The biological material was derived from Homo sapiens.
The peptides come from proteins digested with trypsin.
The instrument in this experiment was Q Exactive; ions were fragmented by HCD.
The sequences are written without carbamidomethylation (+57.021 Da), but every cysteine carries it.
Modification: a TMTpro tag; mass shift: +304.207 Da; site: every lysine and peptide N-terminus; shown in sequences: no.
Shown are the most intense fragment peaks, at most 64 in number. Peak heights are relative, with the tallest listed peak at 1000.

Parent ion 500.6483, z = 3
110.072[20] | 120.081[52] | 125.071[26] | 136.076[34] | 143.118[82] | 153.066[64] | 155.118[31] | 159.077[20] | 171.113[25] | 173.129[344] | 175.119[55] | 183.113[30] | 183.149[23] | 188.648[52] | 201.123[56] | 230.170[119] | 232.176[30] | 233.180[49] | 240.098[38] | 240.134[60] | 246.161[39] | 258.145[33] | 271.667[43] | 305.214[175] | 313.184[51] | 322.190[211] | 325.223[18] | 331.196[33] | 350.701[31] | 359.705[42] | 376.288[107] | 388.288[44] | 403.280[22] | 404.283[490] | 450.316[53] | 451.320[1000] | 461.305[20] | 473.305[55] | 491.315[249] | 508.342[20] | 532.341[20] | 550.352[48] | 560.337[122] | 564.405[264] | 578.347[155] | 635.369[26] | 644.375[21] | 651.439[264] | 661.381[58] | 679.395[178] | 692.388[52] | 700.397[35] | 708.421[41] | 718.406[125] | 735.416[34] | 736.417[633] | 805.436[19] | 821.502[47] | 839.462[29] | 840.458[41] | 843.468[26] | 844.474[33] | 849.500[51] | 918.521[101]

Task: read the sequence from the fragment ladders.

For the precursor at m/z 500.6483 in charge state 3+, the neutral mass is 1498.923 Da.

In the y series, reading runs from the C-terminus and begins at water plus a proton (19.018):
y1 451.320: +432.302 = K(+304.21)
y2 564.405: +113.085 = L/I
y3 651.439: +87.034 = S
MH+ - last y ion: 848.49 = an unassigned stretch

b-ion ladder, read starting at the N-terminus, from a single proton (1.007):
b1 404.283: +403.276 = V with the terminal +304.21
b2 491.315: +87.032 = S
b3 578.347: +87.032 = S
b4 679.395: +101.048 = T
b5 736.417: +57.022 = G
b6 849.500: +113.083 = L/I
Going from the last b ion to the whole peptide (MH+ minus water): 632.42 = an unassigned stretch

It matches VSSTGLSLK, which is 1498.922 Da by calculation. Caveat: nothing in these steps tells L from I.

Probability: 99%
Peak annotations: internal-GL-28 at 143.12; internal-TG at 159.08; internal-GL at 171.11; internal-LS-28 at 173.13; internal-LS-18 at 183.11; internal-LS at 201.12; internal-GLS-18 at 240.13; internal-GLS at 258.15; intact tag at 305.21; a1 at 376.29; b1 at 404.28; y1 at 451.32; b2-18 at 473.31; b2 at 491.32; a3 at 550.35; b3-18 at 560.34; y2 at 564.41; b3 at 578.35; y3 at 651.44; b4-18 at 661.38; b4 at 679.40; a5 at 708.42; b5-18 at 718.41; b5 at 736.42; a6 at 821.50; b6 at 849.50; b7-18 at 918.52